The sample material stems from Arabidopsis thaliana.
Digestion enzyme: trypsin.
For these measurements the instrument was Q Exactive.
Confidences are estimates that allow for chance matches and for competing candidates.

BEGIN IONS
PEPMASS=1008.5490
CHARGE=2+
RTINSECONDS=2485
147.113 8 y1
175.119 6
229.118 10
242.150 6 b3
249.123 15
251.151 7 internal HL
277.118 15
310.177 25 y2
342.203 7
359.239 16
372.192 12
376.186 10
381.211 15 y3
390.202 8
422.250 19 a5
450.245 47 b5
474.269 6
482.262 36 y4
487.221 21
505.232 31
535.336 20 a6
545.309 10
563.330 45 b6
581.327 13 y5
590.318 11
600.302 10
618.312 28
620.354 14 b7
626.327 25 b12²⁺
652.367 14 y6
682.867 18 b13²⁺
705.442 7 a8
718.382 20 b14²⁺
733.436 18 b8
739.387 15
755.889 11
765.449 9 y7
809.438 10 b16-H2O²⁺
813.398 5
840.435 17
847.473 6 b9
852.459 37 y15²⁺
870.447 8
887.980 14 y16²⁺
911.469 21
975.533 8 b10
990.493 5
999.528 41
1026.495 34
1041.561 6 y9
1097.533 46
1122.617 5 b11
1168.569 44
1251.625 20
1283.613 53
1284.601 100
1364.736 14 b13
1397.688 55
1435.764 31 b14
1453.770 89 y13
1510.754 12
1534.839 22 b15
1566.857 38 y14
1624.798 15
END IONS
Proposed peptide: LGAAHLGLNQFELAVTAYK
Assignment confidence: very high, 99%
Chemical formula: C93H146N24O26
Calculated monoisotopic mass: 2015.0840 Da
Matched intensity: 47%
Cleavages seen: 16 of 18
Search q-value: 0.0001
Precursor neutral mass: 2015.083 Da
Residues the ladder does not order: L1-A3
Likely co-fragmented peptide: EFLDLIDAADATGHADIAR (2+), giving y1 175.119, b2 277.118, y3 359.239, b3 390.202, y4 474.269, b4 505.232, b5 618.312, y7 739.387, y8 840.435, y9 911.469, y10 1026.495, y11 1097.533, y12 1168.569, y16 1624.798